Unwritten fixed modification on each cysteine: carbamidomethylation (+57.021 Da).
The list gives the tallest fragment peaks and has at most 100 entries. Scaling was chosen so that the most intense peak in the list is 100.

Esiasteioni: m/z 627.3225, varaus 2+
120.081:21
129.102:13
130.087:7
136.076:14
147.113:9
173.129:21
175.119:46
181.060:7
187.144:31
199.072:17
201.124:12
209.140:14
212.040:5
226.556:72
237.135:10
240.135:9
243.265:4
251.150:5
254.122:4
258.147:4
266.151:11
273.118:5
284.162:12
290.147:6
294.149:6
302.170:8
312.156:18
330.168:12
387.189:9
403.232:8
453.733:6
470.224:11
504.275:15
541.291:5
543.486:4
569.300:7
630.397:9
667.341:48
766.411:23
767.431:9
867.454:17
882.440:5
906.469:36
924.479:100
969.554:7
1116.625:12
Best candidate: [Acetyl]-SSIGTVYTIDR [0.99]
Modified residues: acetylation on the N-terminus; Elemental formula: C54H88N14O20; Theoretical neutral mass: 1252.6299 Da; Mass error: +0.4 ppm; Explained intensity: 62%; Bonds covered: 8 of 10; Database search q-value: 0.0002; Measured neutral mass: 1252.630 Da; Residues whose order the peaks leave open: S1-I3
Interpreted peaks: 175.119 y1, 290.147 y2, 403.232 y3, 504.275 y4, 667.341 y5, 766.411 y6, 867.454 y7, 924.479 y8, 330.168 b3, 387.189 b4, 273.118 y2-NH3, 906.469 y8-H2O, 453.733 y8-H2O^2, 199.072 b2-H2O, 312.156 b3-H2O, 470.224 b5-H2O, 569.300 b6-H2O, 302.170 a3, 173.129 internal SI-CO, 201.124 internal SI, 240.135 internal SIG-H2O, 258.147 internal SIG, 136.076 immonium Y

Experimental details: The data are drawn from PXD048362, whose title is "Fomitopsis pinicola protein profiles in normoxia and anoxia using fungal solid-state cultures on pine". The biological material was derived from Fomitopsis pinicola. The protease used was trypsin. MS used: Orbitrap Exploris 480.